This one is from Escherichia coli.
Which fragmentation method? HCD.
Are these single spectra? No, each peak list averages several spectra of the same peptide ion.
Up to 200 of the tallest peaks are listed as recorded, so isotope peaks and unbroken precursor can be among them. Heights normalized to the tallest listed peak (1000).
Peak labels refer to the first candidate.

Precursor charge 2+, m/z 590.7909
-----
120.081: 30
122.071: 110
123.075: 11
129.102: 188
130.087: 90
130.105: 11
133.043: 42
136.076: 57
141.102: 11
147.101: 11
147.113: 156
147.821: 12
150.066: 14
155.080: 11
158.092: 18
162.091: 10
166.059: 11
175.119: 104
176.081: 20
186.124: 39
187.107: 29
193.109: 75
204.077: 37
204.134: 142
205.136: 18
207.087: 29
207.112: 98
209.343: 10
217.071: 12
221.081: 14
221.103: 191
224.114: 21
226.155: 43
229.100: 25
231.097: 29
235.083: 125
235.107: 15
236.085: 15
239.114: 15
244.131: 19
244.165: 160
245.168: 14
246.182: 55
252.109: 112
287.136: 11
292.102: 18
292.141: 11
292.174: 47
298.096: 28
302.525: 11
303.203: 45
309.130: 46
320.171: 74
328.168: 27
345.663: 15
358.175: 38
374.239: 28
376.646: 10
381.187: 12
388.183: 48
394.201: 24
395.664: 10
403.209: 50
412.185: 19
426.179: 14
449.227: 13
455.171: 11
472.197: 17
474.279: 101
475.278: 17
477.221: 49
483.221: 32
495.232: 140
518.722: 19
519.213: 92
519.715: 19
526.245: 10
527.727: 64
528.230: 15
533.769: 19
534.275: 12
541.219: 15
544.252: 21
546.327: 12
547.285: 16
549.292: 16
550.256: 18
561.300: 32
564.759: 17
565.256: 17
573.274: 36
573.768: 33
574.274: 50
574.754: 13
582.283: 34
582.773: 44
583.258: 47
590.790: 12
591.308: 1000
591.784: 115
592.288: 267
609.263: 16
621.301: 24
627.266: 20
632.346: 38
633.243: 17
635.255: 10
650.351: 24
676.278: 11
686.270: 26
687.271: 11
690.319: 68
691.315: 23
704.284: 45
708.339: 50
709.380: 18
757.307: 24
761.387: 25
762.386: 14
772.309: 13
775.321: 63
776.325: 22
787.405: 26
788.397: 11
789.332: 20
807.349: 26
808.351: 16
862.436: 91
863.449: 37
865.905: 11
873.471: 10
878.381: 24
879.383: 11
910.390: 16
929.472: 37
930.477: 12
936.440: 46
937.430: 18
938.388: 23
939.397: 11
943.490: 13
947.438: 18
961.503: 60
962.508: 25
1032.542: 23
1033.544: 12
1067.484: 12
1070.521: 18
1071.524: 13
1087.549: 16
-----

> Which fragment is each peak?
129.102 y1-H2O; 130.087 y1-NH3; 130.105 y1-H2O isotope; 136.076 immonium Y; 147.113 y1; 186.124 y2-H2O; 187.107 y2-NH3; 204.134 y2; 205.136 y2 isotope; 224.114 a2; 235.083 b2-NH3; 236.085 b2-NH3 isotope; 244.131 int. TAA; 252.109 b2; 292.102 b3-NH3; 303.203 y3; 309.130 b3; 374.239 y4; 395.664 b7-NH3^2; 455.171 b4-NH3; 472.197 b4; 533.769 y10^2; 534.275 y10^2 isotope; 546.327 y6; 582.283 p-NH3^2; 590.790 p^2; 635.255 b5; 709.380 y7; 789.332 b7-H2O; 807.349 b7; 808.351 b7 isotope; 878.381 b8; 879.383 b8 isotope; 929.472 y9; 930.477 y9 isotope

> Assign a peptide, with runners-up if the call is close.
NHGYYTAAVGK
Confidence: confident, 99%

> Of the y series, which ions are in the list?
y1, y2, y3, y4, y6, y7, y9 and y10.